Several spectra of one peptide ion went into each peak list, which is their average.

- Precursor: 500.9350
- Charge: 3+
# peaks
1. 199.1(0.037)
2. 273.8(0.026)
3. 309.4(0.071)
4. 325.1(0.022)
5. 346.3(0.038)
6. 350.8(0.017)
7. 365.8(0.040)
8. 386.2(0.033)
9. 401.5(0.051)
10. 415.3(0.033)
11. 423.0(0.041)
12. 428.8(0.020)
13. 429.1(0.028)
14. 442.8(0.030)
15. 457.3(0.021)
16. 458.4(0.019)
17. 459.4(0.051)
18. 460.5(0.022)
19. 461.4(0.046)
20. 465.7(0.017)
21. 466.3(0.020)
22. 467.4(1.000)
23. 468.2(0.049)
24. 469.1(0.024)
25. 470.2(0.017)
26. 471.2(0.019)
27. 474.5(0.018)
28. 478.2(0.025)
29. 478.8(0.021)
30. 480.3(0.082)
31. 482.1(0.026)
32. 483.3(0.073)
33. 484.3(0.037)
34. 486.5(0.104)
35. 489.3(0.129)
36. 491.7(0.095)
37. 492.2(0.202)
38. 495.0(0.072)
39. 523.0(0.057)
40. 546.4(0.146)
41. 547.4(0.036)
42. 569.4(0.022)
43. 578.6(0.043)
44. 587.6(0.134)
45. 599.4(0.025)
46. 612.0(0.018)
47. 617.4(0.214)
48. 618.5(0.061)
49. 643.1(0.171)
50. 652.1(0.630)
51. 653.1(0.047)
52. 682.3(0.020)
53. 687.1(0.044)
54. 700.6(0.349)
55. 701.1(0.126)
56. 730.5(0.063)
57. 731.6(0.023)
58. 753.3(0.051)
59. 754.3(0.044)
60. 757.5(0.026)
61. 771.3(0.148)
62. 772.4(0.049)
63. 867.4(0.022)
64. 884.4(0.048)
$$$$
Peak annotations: y3 +AKK (346.3), y4 +I (459.4), y5 +S (546.4), y6 +A (617.4), y7 +I (730.5), y7^2+ (365.8), y10^2+ +NEA (523.0), y11^2+ +E (587.6), y12^2+ +E (652.1), y13^2+ +P (700.6), y13^3+ (467.4), b2 +TP (199.1), b7 (771.3), b8 +I (884.4), b9^2+ +A (478.2), y6-18 (599.4), y12-18^2+ (643.1), b7-18 (753.3), y4 isotope (460.5), y5 isotope (547.4), y6 isotope (618.5), y7 isotope (731.6), b7 isotope (772.4)
Call: TPEENEAIASIAKK
Confidence in the match: secure, 99%
Mods: none | Molecular formula: C64H109N17O24 | Calculated mass: 1499.7831 Da | Source protein: Pulmonary surfactant-associated protein A (Sftpa1, P08427) | Position in protein: 167-180 | Organism: Rattus norvegicus | Order not shown by the fragments: N5-A7, A12-K14

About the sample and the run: The sample was obtained from Rattus norvegicus. Ions fragmented via CID. Fragment m/z values are accurate only to about 0.5.